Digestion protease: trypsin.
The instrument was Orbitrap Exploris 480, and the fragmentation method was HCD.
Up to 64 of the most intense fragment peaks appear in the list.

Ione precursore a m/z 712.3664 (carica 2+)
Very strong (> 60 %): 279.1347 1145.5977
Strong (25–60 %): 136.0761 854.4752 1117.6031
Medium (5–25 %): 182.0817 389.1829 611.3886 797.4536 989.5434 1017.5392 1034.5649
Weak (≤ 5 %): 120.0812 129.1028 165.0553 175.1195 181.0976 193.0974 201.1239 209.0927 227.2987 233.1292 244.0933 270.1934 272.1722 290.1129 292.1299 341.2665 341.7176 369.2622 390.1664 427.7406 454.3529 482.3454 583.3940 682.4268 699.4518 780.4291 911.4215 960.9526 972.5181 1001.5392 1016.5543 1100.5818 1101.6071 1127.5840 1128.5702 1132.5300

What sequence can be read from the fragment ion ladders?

Precursor m/z = 712.3664, charge = 2+, neutral mass = 1422.718 Da.

The b ladder begins at 1.007 (a proton) and is read from the N-terminus:
b2 270.1934: +269.1861 = possibly L/I + R (order not shown)
b3 369.2622: +99.0688 = V
b4 482.3454: +113.0832 = L/I
b5 611.3886: +129.0432 = E
b6 682.4268: +71.0382 = A
b7 797.4536: +115.0268 = D
b8 854.4752: +57.0216 = G
b9 1017.5392: +163.0640 = Y
b10 1145.5977: +128.0585 = Q
The whole peptide (MH+ - H2O) lies 260.12 above the last b ion, matching possibly L/I + M(+15.99), or P + Y (order not shown)

Result: (269.1861 Da)VLEADGYQ(260.12 Da), incomplete where a mass is shown. L = Leu or Ile.

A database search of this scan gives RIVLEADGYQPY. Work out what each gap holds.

269.1861 Da is RI, whose residues add up to 269.185.
260.12 Da is PY, whose residues add up to 260.116.
Its calculated mass is 1422.714 Da, and the precursor gives 1422.718.

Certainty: 99%
Fragment assignments:
182.0817 → y1
279.1347 → y2
270.1934 → b2
369.2622 → b3
482.3454 → b4
611.3886 → b5
682.4268 → b6
341.7176 → b6 2+
797.4536 → b7
854.4752 → b8
427.7406 → b8 2+
1017.5392 → b9
1145.5977 → b10
389.1829 → y3-H2O
390.1664 → y3-NH3
780.4291 → b7-NH3
1127.5840 → b10-H2O
1128.5702 → b10-NH3
341.2665 → a3
454.3529 → a4
583.3940 → a5
989.5434 → a9
1117.6031 → a10
244.0933 → internal-ADG
292.1299 → internal-YQ
136.0761 → Y immonium